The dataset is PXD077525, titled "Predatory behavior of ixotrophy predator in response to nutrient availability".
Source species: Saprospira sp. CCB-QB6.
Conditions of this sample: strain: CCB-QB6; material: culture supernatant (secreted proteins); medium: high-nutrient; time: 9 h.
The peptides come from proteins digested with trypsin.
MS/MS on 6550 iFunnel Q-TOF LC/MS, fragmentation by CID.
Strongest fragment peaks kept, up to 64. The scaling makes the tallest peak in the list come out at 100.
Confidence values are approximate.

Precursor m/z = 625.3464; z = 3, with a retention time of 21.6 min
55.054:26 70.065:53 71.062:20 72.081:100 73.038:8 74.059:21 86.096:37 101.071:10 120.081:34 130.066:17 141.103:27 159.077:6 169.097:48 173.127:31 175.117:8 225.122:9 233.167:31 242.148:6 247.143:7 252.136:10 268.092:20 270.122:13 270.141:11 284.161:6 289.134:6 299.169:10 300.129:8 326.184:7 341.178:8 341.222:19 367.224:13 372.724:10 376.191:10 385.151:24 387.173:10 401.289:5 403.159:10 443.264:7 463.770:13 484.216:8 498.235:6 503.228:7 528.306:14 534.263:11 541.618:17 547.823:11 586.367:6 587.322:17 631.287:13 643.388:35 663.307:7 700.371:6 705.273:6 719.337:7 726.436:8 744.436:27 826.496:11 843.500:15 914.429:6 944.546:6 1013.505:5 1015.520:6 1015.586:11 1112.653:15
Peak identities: immonium P 70.07, immonium V 72.08, immonium T 74.06, immonium L/I 86.10, immonium Q 101.07, immonium F 120.08, TG internal 159.08, y(1) 175.12, a(2) 233.17, QGL internal 299.17, y(7)^2 372.72, b(3) 376.19, DWT-H2O internal 385.15, y(3) 401.29, DWT internal 403.16, y(11)-H2O^2 547.82, y(5) 586.37, y(6) 643.39, b(5) 663.31, y(7)-H2O 726.44, y(7) 744.44, y(8) 843.50, b(9)-H2O 1013.51, y(10) 1015.59, y(11) 1112.65
Ranking:
* FIDWTVPTAVTGQGLIR: 0.70
* FIDWTVPATVTGQGLIR: 0.15
Measured neutral mass: 1873.017 Da